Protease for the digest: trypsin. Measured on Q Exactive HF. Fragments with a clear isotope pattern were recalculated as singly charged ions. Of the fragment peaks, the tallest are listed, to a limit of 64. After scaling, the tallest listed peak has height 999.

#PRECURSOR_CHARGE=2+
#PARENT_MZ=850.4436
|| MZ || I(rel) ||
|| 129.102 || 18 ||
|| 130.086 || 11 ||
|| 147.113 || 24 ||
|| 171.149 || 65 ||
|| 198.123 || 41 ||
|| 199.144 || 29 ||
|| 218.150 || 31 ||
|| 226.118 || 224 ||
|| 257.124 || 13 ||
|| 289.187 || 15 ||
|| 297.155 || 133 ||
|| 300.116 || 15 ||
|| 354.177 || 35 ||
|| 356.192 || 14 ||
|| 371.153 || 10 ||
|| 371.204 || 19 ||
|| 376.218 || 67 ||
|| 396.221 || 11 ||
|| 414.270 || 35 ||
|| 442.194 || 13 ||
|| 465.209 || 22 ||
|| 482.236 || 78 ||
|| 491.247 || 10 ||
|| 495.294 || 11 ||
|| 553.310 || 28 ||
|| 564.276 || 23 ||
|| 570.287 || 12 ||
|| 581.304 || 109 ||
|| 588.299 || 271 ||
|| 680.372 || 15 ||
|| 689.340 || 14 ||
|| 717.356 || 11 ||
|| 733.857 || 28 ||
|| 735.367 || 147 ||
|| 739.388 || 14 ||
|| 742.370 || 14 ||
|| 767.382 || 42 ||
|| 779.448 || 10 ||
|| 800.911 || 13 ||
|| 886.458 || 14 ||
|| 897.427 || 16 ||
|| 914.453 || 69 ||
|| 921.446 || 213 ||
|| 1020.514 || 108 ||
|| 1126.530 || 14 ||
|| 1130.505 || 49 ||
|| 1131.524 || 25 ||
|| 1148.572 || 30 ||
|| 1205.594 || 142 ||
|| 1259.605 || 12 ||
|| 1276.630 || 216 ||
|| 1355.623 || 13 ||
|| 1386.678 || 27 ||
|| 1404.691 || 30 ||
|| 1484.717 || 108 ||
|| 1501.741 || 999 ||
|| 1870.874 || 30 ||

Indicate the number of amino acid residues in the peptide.
The peptide has 16 residues.

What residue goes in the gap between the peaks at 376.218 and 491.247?
Here the gap is 115.029, a match for aspartate (D) with its residue mass of 115.027.

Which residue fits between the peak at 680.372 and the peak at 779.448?
The two peaks differ by 99.076; this matches valine (V), residue mass 99.068.

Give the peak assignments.
ion	m/z
y(1) +K	147.113
y(2) +A	218.150
y(3) +A	289.187
y(4) +S	376.218
y(5) +D	491.247
y(6) +P	588.299
y(7) +F	735.367
y(8) +W	921.446
y(9) +V	1020.514
y(10) +Q	1148.572
y(11) +G	1205.594
y(12) +A	1276.630
y(13) +Q	1404.691
y(14) +P	1501.741
y(15)²⁺ +V	800.911
b(2) +VV	199.144
b(5) +PQA	495.294
b(7) +GQ	680.372
b(8) +V	779.448
y(1)-H2O	129.102
y(1)-NH3	130.086
y(6)-H2O	570.287
y(7)-H2O	717.356
y(12)-NH3	1259.605
y(13)-H2O	1386.678
y(14)-NH3	1484.717
y(14)-H2O²⁺	742.370
a(2)	171.149
internal-PQ-CO	198.123
internal-PQ	226.118
internal-QAG	257.124
internal-PQA	297.155
internal-PQAG	354.177
internal-AGQV	356.192
internal-PDSA	371.153
internal-VPQA	396.221
internal-PDSAA	442.194
internal-PQAGQ	482.236
internal-PQAGQV	581.304

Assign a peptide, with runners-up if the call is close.
VVPQAGQVWFPDSAAK
Confidence: 0.99